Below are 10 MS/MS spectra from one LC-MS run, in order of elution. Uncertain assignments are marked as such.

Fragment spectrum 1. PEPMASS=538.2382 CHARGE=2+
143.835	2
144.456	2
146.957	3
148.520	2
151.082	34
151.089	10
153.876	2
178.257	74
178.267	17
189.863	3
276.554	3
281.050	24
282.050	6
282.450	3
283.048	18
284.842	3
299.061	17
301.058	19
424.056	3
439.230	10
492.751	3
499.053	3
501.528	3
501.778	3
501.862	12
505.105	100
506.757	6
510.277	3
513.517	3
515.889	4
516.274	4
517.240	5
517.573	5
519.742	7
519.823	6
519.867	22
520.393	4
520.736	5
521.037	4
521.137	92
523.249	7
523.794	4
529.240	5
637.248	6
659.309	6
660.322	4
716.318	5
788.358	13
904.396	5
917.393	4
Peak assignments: 439.230 y_3 +RTY, 659.309 y_5 +GY, 788.358 y_6 +E, 917.393 y_7 +E, 637.248 b_6, 529.240 parent-H2O++
Suggested sequence: SAEEGYRTY
Chance of being right: 90%
Mods: none

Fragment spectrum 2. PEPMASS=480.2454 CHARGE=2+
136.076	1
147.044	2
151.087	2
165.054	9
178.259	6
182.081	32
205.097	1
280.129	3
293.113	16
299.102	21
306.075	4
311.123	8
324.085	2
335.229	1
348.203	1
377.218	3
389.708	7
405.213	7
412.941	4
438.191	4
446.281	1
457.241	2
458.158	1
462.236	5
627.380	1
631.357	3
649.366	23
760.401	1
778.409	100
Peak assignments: 182.081 y_1 +Y, 311.123 y_2 +E, 348.203 b_3 +HPI, 649.366 b_6 +TSI, 778.409 b_7 +E, 389.708 b_7++, 293.113 y_2-H2O, 631.357 b_6-H2O, 760.401 b_7-H2O, 136.076 Y immonium
Suggested sequence: HPITSIEY
Chance of being right: 85%
Competing matches: anything else (15%)
Mods: none

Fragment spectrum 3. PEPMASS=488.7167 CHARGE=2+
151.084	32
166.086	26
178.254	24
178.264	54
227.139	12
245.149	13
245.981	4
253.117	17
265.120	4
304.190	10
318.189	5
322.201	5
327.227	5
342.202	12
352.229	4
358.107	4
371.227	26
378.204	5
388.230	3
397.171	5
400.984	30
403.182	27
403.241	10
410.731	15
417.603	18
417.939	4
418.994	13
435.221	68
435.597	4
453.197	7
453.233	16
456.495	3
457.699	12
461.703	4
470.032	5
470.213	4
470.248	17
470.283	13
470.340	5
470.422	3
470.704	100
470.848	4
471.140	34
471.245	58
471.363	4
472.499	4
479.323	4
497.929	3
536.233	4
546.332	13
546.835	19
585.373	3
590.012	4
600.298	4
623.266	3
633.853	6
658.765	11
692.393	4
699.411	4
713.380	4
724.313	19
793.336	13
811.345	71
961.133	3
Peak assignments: 166.086 y_1 +F, 253.117 y_2 +S, 536.233 b_5, 623.266 b_6 +S, 724.313 b_7 +T, 811.345 b_8 +S, 793.336 b_8-H2O
Suggested sequence: YPTSSSTSF
Chance of being right: 98%
Mods: none

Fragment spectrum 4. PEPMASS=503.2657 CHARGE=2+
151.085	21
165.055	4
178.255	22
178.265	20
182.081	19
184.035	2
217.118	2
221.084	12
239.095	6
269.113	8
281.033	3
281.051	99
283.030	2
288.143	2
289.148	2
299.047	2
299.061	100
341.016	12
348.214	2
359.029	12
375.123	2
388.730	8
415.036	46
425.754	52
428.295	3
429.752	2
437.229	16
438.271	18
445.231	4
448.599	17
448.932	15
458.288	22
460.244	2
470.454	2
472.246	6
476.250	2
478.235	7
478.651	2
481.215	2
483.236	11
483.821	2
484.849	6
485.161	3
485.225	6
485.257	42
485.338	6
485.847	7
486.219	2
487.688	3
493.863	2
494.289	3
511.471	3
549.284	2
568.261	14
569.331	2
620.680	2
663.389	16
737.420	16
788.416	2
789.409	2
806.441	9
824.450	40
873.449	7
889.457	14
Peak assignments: 182.081 y_1 +Y, 269.113 y_2 +S, 568.261 y_5 +PTT, 438.271 b_4, 737.420 b_7 +PTT, 824.450 b_8 +S, 806.441 b_8-H2O
Suggested sequence: IPVQPTTSY
Chance of being right: 90%
Mods: none

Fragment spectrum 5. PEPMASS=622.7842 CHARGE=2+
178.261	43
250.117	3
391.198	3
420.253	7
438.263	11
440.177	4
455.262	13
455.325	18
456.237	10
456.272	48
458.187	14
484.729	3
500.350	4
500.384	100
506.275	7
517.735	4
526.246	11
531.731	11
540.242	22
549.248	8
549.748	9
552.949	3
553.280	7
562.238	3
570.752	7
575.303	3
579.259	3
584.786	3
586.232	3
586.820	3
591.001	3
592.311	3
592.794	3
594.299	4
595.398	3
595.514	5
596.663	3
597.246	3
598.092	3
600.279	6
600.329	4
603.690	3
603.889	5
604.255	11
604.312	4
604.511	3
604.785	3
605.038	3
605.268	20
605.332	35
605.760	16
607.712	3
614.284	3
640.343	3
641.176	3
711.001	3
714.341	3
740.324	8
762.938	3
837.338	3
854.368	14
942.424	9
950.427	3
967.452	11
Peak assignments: 740.324 y_5, 854.368 y_6 +N, 967.452 y_7 +L, 391.198 b_3 +NYL, 942.424 b_7, 540.242 b_8++ +H, 837.338 y_6-NH3, 950.427 y_7-NH3, 531.731 b_8-NH3++, 250.117 a_2
Suggested sequence: NYLNHWNHF
Chance of being right: 99%
Mods: none

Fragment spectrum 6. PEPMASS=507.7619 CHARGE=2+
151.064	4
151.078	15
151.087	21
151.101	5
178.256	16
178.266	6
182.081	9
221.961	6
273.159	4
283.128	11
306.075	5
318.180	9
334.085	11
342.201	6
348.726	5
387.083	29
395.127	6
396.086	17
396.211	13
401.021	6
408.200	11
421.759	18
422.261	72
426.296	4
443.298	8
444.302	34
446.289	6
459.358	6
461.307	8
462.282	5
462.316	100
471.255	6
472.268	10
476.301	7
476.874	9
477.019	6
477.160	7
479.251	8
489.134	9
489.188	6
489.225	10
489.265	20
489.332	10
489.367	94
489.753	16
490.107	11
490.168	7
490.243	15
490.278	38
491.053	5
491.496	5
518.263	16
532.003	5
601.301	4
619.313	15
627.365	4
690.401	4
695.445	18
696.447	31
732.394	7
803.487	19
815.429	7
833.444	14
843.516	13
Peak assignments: 182.081 y_1 +Y, 283.128 y_2 +T, 396.211 y_3 +L, 518.263 b_5, 619.313 b_6 +T, 732.394 b_7 +L, 833.444 b_8 +T, 479.251 y_4-H2O, 601.301 b_6-H2O, 815.429 b_8-H2O
Suggested sequence: VATM(ox)VTLTY
Chance of being right: 65%
Competing matches: SLSMLSITY (10%); SSMLISLTY (10%)
More than one peptide fits the precursor and some of the fragments.

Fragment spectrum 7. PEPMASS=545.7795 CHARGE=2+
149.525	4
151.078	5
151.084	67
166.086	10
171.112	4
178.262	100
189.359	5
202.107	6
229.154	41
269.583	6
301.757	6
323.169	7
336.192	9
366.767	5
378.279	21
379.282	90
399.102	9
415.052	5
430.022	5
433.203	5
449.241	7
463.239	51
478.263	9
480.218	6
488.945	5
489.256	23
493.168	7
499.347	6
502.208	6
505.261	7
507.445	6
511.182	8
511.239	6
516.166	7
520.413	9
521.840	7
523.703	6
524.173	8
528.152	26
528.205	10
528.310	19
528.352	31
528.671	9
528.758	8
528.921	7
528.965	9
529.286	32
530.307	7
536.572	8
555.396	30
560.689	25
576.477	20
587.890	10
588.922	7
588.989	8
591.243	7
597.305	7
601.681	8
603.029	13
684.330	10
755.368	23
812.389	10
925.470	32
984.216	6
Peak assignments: 166.086 y_1 +F, 336.192 y_3 +GL, 478.263 y_5 +AA, 489.256 y_11++, 684.330 b_8, 755.368 b_9 +A, 812.389 b_10 +G, 925.470 b_11 +L, 463.239 b_11++
Suggested sequence: (ac)-AEGKAGGAAGLF
Chance of being right: 98%
Mods: acetylation on the N-terminus

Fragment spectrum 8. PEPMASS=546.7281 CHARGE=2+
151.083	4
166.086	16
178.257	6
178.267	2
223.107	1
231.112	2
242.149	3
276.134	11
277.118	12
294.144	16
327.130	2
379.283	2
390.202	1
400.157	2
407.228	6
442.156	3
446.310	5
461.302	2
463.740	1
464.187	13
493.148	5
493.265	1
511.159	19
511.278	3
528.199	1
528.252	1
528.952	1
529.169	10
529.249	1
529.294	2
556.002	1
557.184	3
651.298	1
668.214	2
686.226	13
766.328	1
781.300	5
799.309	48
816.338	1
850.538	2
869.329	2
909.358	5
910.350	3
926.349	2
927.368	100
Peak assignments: 166.086 y_1 +F, 294.144 y_2 +Q, 407.228 y_3 +I, 651.298 y_5 +DE, 766.328 y_6 +D, 327.130 b_4, 442.156 b_5 +D, 557.184 b_6 +D, 686.226 b_7 +E, 799.309 b_8 +I, 927.368 b_9 +Q, 276.134 y_2-H2O, 277.118 y_2-NH3, 390.202 y_3-NH3, 668.214 b_7-H2O, 781.300 b_8-H2O, 909.358 b_9-H2O, 910.350 b_9-NH3, 242.149 internal IQ
Suggested sequence: GPGDDDEIQF
Chance of being right: 98%
Mods: none

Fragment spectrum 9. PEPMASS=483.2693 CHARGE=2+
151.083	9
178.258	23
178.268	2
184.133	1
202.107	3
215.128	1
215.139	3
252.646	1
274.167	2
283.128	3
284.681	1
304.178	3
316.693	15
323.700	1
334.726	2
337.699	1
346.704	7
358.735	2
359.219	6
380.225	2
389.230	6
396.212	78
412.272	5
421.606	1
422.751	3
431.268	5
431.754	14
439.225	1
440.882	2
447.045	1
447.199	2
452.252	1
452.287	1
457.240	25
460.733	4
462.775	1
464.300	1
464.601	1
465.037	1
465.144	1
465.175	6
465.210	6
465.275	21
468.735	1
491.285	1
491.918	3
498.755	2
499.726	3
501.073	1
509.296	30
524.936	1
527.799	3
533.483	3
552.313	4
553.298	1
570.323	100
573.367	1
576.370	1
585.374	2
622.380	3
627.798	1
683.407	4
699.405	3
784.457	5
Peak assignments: 283.128 y_2 +TY, 396.212 y_3 +L, 509.296 y_4 +I, 622.380 y_5 +L, 457.240 b_5, 570.323 b_6 +I, 683.407 b_7 +L, 784.457 b_8 +T, 491.285 y_4-H2O, 439.225 b_5-H2O, 552.313 b_6-H2O, 553.298 b_6-NH3, 215.139 internal LT
Suggested sequence: SANALILTY
Chance of being right: 95%
Mods: none

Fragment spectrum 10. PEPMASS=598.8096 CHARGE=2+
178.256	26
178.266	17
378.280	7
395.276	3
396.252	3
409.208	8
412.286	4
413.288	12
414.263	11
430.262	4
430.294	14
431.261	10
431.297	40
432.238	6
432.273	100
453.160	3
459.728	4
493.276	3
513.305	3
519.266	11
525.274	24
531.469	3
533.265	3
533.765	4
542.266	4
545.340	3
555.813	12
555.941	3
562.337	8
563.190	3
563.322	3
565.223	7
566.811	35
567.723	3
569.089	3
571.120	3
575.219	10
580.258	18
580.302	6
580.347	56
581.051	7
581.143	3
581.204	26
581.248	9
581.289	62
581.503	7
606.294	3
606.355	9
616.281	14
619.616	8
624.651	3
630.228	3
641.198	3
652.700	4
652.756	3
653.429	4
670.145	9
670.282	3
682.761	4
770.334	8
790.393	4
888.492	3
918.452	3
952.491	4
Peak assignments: 563.322 y_4, 952.491 y_7 +M(ox)EL, 525.274 y_8++ +P, 790.393 b_6, 918.452 b_7 +Q, 459.728 b_7++, 533.265 b_8++ +F, 888.492 y_7-CH4SO, 493.276 y_8-CH4SO++, 616.281 b_5-H2O, 566.811 parent-CH4SO++, 533.765 b_8++ iso1
Suggested sequence: FPM(ox)ELRQFL
Chance of being right: 90%
Mods: oxidation on M3

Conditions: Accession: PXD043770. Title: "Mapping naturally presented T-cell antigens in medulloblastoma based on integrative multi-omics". The sample is from Homo sapiens. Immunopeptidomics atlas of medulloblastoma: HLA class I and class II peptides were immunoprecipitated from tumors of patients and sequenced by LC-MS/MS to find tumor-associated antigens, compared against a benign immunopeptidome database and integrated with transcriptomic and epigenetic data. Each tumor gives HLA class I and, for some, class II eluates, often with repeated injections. Sample details: material: brain tumor tissue; clinical group: medulloblastoma; extract: HLA class I immunoprecipitation (W6/32). These are peptides measured without any protease digest. How were the spectra acquired? On Orbitrap Fusion Lumos, using CID.